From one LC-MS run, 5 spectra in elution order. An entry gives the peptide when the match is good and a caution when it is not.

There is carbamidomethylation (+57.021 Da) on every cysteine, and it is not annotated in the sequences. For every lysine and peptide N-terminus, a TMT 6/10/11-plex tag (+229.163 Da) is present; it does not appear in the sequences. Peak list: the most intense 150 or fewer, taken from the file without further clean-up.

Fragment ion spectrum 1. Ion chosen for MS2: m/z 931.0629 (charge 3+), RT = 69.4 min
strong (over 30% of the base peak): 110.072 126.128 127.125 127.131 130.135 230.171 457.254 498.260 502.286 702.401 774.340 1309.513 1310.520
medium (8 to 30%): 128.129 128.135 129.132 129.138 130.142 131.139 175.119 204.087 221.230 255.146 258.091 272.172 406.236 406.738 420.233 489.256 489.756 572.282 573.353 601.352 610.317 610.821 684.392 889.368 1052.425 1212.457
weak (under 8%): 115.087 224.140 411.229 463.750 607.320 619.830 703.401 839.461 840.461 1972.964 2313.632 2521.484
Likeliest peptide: GSQVTHSS(+79.97)LEM(+15.99)PCYDSDDANPR, probability 0.90; alternatively GSQVTHS(+79.97)SLEM(+15.99)PCYDSDDANPR, probability 0.05
Interpreted peaks, taking the likeliest candidate: 110.07 = H immonium, 126.13 = tag reporter, 127.13 = tag reporter, 127.13 = tag reporter, 128.13 = tag reporter, 128.14 = tag reporter, 129.13 = tag reporter, 129.14 = tag reporter, 130.14 = tag reporter, 130.14 = tag reporter, 131.14 = tag reporter, 175.12 = y(1), 230.17 = cleaved tag, 255.15 = y(2)-NH3, 258.09 = internal-PC, 272.17 = y(2), 411.23 = b(6)-H2O²⁺, 420.23 = b(6)²⁺, 457.25 = y(4), 463.75 = b(7)²⁺, 498.26 = b(8)-H3PO4²⁺, 502.29 = b(3), 572.28 = y(5), 601.35 = b(4), 684.39 = b(5)-H2O, 702.40 = b(5), 703.40 = b(5) isotope, 774.34 = y(7), 839.46 = b(6), 889.37 = y(8), 1052.43 = y(9), 1212.46 = y(10), 1309.51 = y(11), 1310.52 = y(11) isotope

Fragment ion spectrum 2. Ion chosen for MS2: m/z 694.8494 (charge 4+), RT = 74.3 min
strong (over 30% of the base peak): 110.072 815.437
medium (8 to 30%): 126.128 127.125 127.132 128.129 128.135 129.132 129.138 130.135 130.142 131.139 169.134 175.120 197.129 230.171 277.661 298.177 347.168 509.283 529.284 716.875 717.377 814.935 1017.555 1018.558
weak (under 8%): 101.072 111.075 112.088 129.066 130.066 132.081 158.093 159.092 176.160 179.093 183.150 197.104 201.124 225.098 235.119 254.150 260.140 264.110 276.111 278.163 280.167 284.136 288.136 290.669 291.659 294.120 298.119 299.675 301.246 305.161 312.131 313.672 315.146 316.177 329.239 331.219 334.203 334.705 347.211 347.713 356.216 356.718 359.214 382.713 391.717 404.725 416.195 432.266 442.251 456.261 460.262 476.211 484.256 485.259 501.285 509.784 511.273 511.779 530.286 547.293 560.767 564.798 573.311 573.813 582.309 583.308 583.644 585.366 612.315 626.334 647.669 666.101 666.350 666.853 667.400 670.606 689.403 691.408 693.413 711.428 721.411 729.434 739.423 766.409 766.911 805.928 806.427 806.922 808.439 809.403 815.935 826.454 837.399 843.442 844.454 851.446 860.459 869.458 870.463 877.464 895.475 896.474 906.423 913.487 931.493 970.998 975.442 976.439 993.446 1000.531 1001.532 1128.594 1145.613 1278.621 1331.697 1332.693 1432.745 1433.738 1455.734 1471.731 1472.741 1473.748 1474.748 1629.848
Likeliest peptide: ETS(+79.97)PISSHPVTWQPSKEGDR, probability 0.95
Interpreted peaks: 101.07 = Q immonium, 110.07 = H immonium, 111.08 = H immonium isotope, 112.09 = R-NH3 immonium, 126.13 = tag reporter, 127.13 = tag reporter, 127.13 = tag reporter, 128.13 = tag reporter, 128.14 = tag reporter, 129.13 = tag reporter, 129.14 = tag reporter, 130.14 = tag reporter, 130.14 = tag reporter, 131.14 = tag reporter, 158.09 = y(1)-NH3, 159.09 = W immonium, 169.13 = internal-PV-CO, 175.12 = y(1), 197.10 = internal-SH-CO, 197.13 = internal-PV, 201.12 = internal-IS, 225.10 = internal-SH, 230.17 = cleaved tag, 235.12 = internal-HP, 260.14 = internal-TW-CO, 280.17 = internal-PIS-H2O, 288.14 = internal-TW, 294.12 = internal-SSH-H2O, 298.18 = internal-PIS, 312.13 = internal-SSH, 315.15 = internal-WQ, 331.22 = a(1), 347.17 = y(3), 359.21 = b(1), 416.20 = internal-TWQ, 432.27 = a(2), 442.25 = b(2)-H2O, 460.26 = b(2), 476.21 = y(4), 484.26 = internal-PVTW, 509.28 = y(7)²⁺, 509.78 = y(7)²⁺ isotope, 511.27 = y(11)³⁺, 529.28 = b(3)-H3PO4, 530.29 = b(3)-H3PO4 isotope, 564.80 = y(8)-NH3²⁺, 573.31 = y(8)²⁺, 573.81 = y(8)²⁺ isotope, 612.32 = internal-PVTWQ, 626.33 = b(4)-H3PO4, 666.35 = y(9)²⁺, 666.85 = y(9)²⁺ isotope, 716.88 = y(10)²⁺, 717.38 = y(17)³⁺, 739.42 = b(5)-H3PO4, 766.41 = y(11)²⁺, 766.91 = y(11)²⁺ isotope, 805.93 = y(12)-H2O²⁺, 806.43 = y(12)-NH3²⁺, 806.92 = y(12)-NH3²⁺ isotope, 809.40 = a(5), 814.94 = y(12)²⁺, 815.44 = y(12)²⁺ isotope, 815.94 = y(12)²⁺ 2nd isotope, 826.45 = b(6)-H3PO4, 837.40 = b(5), 843.44 = internal-PSKEGD, 906.42 = b(6)-H2O, 913.49 = b(7)-H3PO4, 993.45 = b(7)-H2O, 1000.53 = y(7)-NH3, 1001.53 = y(7)-NH3 isotope, 1017.56 = y(7), 1018.56 = y(7) isotope, 1128.59 = y(8)-NH3, 1145.61 = y(8), 1331.70 = y(9), 1432.75 = y(10), 1433.74 = y(10) isotope

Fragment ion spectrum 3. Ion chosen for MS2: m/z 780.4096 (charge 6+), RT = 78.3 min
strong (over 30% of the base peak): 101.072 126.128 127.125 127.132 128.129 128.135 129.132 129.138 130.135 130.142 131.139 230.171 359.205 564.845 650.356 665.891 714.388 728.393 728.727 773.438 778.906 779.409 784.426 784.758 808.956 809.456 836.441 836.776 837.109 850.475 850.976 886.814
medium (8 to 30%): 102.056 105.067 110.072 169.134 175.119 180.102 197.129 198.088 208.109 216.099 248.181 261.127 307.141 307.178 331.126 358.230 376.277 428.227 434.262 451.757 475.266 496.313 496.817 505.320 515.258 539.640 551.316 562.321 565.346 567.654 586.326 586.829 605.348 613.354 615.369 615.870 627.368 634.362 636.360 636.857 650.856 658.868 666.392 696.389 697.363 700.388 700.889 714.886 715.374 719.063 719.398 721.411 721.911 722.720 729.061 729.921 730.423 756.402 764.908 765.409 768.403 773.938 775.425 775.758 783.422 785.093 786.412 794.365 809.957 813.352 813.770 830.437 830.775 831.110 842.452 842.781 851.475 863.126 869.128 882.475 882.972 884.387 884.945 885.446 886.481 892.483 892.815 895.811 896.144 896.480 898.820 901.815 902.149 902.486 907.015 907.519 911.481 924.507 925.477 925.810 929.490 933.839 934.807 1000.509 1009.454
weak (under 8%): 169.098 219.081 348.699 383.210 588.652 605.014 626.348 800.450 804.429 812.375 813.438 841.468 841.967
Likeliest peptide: GFQPSRPTAQQEPDGKPASS(+79.97)PVIM(+15.99)ASQTTHKEEK, probability 0.75; alternatively GFQPSRPTAQQEPDGKPAS(+79.97)SPVIM(+15.99)ASQTTHKEEK, probability 0.20
Interpreted peaks, taking the likeliest candidate: 101.07 = Q immonium, 102.06 = E immonium, 110.07 = H immonium, 126.13 = tag reporter, 127.13 = tag reporter, 127.13 = tag reporter, 128.13 = tag reporter, 128.14 = tag reporter, 129.13 = tag reporter, 129.14 = tag reporter, 130.14 = tag reporter, 130.14 = tag reporter, 131.14 = tag reporter, 230.17 = cleaved tag, 376.28 = y(1), 434.26 = b(2), 451.76 = b(6)²⁺, 496.31 = y(4)²⁺, 496.82 = y(4)²⁺ isotope, 505.32 = y(2), 539.64 = y(10)³⁺, 562.32 = b(3), 564.85 = y(5)²⁺, 565.35 = y(5)²⁺ isotope, 586.33 = b(9)²⁺, 586.83 = b(9)²⁺ isotope, 588.65 = y(11)³⁺, 615.37 = y(6)²⁺, 615.87 = y(6)²⁺ isotope, 626.35 = y(12)³⁺, 627.37 = internal-PDGK, 634.36 = y(3), 650.36 = b(10)²⁺, 650.86 = b(10)²⁺ isotope, 665.89 = y(7)²⁺, 666.39 = y(7)²⁺ isotope, 714.39 = b(11)²⁺, 714.89 = b(11)²⁺ isotope, 721.41 = y(8)-NH3²⁺, 721.91 = y(8)-NH3²⁺ isotope, 728.39 = b(16)³⁺, 728.73 = b(16)³⁺ isotope, 729.06 = b(16)³⁺ 2nd isotope, 729.92 = y(8)²⁺, 730.42 = y(8)²⁺ isotope, 773.44 = y(9)²⁺, 773.94 = y(9)²⁺ isotope, 784.43 = b(18)³⁺, 784.76 = b(18)³⁺ isotope, 785.09 = b(18)³⁺ 2nd isotope, 800.45 = y(10)-NH3²⁺, 808.96 = y(10)²⁺, 809.46 = y(10)²⁺ isotope, 809.96 = y(10)²⁺ 2nd isotope, 813.44 = b(19)³⁺, 813.77 = b(19)³⁺ isotope, 850.48 = y(11)-CH4SO²⁺, 850.98 = y(11)-CH4SO²⁺ isotope, 851.48 = y(11)-CH4SO²⁺ 2nd isotope, 882.48 = y(11)²⁺, 882.97 = y(11)²⁺ isotope, 884.95 = b(14)²⁺, 885.45 = b(14)²⁺ isotope

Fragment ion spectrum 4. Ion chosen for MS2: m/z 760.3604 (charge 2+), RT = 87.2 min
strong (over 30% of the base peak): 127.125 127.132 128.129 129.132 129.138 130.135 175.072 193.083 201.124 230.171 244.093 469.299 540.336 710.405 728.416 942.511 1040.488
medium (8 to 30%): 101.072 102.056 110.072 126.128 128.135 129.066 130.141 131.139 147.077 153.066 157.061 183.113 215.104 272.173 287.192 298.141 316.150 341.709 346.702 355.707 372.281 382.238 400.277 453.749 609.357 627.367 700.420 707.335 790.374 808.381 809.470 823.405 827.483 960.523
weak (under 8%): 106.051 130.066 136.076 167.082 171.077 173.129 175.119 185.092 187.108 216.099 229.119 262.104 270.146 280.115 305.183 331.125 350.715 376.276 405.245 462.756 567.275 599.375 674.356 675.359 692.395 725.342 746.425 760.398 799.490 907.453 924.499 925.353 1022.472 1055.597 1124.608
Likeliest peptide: GLS(+79.97)ASTVDLSSSS, probability 0.99
Interpreted peaks: 106.05 = y(1), 126.13 = tag reporter, 127.13 = tag reporter, 127.13 = tag reporter, 128.13 = tag reporter, 128.14 = tag reporter, 129.13 = tag reporter, 129.14 = tag reporter, 130.14 = tag reporter, 130.14 = tag reporter, 131.14 = tag reporter, 173.13 = internal-TV-CO, 175.07 = y(2)-H2O, 183.11 = internal-TV-H2O, 187.11 = internal-VD-CO, 193.08 = y(2), 201.12 = internal-TV, 215.10 = internal-VD, 229.12 = internal-DL, 230.17 = cleaved tag, 262.10 = y(3)-H2O, 280.12 = y(3), 287.19 = b(1), 298.14 = internal-TVD-H2O, 316.15 = internal-TVD, 372.28 = a(2), 400.28 = b(2), 469.30 = b(3)-H3PO4, 540.34 = b(4)-H3PO4, 567.28 = b(3), 627.37 = b(5)-H3PO4, 707.34 = b(5)-H2O, 725.34 = b(5), 728.42 = b(6)-H3PO4, 808.38 = b(6)-H2O, 827.48 = b(7)-H3PO4, 907.45 = b(7)-H2O, 942.51 = b(8)-H3PO4, 1022.47 = b(8)-H2O, 1040.49 = b(8), 1055.60 = b(9)-H3PO4

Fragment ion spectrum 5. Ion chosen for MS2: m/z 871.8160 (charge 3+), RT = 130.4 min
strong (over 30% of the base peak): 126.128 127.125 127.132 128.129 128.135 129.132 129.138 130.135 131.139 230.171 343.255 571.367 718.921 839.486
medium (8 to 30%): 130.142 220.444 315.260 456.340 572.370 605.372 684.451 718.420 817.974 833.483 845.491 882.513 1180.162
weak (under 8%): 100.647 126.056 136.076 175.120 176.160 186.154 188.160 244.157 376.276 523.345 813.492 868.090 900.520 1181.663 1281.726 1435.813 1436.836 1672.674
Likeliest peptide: LIDLESPT(+79.97)PESQKNFK, probability 0.70; alternatively LIDLES(+79.97)PTPESQKNFK, probability 0.25
Interpreted peaks, taking the likeliest candidate: 126.13 = tag reporter, 127.13 = tag reporter, 127.13 = tag reporter, 128.13 = tag reporter, 128.14 = tag reporter, 129.13 = tag reporter, 129.14 = tag reporter, 130.14 = tag reporter, 130.14 = tag reporter, 131.14 = tag reporter, 230.17 = cleaved tag, 315.26 = a(1), 343.26 = b(1), 376.28 = y(1), 456.34 = b(2), 523.35 = y(2), 571.37 = b(3), 572.37 = b(3) isotope, 605.37 = y(6)²⁺, 684.45 = b(4), 718.42 = y(8)²⁺, 813.49 = b(5), 882.51 = b(6)-H2O, 900.52 = b(6)

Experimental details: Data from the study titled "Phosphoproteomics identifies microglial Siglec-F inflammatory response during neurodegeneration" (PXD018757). Sample: Mus musculus. Recorded for this sample: method: TMT labelled, phosphopeptide enrichment, LC-MS/MS. The digesting enzyme was trypsin. Precursor fragmentation: HCD.